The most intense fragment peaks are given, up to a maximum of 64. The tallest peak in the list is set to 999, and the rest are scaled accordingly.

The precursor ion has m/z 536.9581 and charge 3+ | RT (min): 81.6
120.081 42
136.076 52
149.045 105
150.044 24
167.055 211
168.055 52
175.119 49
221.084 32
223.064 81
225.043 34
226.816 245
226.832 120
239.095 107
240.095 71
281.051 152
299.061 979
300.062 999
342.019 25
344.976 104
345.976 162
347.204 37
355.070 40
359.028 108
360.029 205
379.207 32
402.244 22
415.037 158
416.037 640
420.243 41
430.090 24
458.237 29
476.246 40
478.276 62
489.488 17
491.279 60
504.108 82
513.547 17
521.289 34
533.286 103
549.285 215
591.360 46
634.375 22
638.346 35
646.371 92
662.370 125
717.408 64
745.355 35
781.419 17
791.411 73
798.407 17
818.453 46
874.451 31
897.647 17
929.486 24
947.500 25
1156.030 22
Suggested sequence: [TMTpro]-DEIETALMNIR (prob. 99%)
Modifications: a TMTpro tag on the N-terminus
Mass error: +0.7 ppm
Share of listed intensity explained: 15%
Cleavages seen: 9 of 10
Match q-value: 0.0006
Source protein: Ribosomal protein uS12 methylthiotransferase RimO (rimO, Q6MGT1)
Residues: 293-303
Order taken from the database: N9-I10
Identified fragments: y_1 (175.12); y_3 (402.24); y_4 (533.29); y_5 (646.37); y_6 (717.41); y_7 (818.45); y_8 (947.50); b_1 (420.24); b_2 (549.29); b_3 (662.37); b_4 (791.41); y_8-H2O (929.49); b_5-H2O (874.45); a_2 (521.29); a_3 (634.38)

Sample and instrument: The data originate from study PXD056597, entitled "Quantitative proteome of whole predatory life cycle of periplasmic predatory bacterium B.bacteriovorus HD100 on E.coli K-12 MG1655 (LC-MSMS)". The origin of the sample is Bdellovibrio bacteriovorus HD100. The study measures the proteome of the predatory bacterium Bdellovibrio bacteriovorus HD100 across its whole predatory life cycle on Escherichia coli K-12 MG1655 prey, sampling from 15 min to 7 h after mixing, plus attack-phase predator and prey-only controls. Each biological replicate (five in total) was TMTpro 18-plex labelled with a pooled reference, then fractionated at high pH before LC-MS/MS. Sample conditions: strain: HD100 and K-12 MG1655; material: cell pellet; genotype: wild type; medium: Ca/HEPES buffer. Proteins were subjected to digestion with trypsin. The mass spectrometer used for acquisition was Orbitrap Fusion Lumos.